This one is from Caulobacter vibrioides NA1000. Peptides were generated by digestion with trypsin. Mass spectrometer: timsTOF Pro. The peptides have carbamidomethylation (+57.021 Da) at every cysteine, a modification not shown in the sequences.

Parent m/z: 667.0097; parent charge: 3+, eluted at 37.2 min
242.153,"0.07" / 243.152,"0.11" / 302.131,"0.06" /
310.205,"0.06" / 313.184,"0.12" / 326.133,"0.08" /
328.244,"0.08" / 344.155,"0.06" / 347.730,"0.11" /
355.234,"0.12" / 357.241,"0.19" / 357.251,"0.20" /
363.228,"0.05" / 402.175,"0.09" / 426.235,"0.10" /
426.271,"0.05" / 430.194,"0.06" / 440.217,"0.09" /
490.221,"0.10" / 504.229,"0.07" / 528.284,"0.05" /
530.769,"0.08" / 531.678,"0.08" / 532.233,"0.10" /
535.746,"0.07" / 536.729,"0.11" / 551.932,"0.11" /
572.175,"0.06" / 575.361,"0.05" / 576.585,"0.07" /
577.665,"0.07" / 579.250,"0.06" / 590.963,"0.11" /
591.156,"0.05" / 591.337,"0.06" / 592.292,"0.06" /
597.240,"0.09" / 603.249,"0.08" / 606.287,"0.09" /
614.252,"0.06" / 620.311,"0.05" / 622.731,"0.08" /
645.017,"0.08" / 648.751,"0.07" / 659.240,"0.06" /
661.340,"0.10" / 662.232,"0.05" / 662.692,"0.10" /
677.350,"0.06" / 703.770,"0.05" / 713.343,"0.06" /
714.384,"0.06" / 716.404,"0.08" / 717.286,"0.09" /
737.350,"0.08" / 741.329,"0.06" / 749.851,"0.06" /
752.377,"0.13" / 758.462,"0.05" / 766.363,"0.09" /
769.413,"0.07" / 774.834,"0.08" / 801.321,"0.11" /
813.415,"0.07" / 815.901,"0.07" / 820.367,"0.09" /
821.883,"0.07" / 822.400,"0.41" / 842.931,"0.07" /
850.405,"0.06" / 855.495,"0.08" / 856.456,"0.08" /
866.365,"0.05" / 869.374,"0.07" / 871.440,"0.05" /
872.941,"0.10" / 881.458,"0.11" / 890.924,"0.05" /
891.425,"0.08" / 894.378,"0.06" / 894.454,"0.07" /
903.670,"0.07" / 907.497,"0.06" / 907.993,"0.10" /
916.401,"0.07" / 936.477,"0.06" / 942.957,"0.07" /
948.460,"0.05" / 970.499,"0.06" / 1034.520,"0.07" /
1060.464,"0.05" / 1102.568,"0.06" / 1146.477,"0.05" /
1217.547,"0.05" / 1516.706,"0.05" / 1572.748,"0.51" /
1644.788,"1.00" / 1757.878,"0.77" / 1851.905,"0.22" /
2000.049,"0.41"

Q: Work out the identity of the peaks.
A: y3 +PLK 357.25 | y5 +FA 575.36 | y7^2 +FE 426.24 | y9 +HN 1102.57 | y11^2 +HN 677.35 | y12 +Y 1516.71 | y14 +AG 1644.79 | y15 +L 1757.88 | b3 +AGI 242.15 | b4 +L 355.23 | b5 +A 426.27 | b10 1034.52 | b15^2 821.88 | y12-18^2 749.85 | precursor-17^3 661.34

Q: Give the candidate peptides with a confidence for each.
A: AGILAGYHNHNFEFAPLK (confident, 99%)

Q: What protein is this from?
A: Xylose isomerase family protein (CCNA_01701, A0A0H3C817), residues 187 to 204.

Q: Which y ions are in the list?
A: y3, y5, y7, y9, y11, y12, y14 and y15.

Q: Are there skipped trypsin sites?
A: Missed cleavages: none.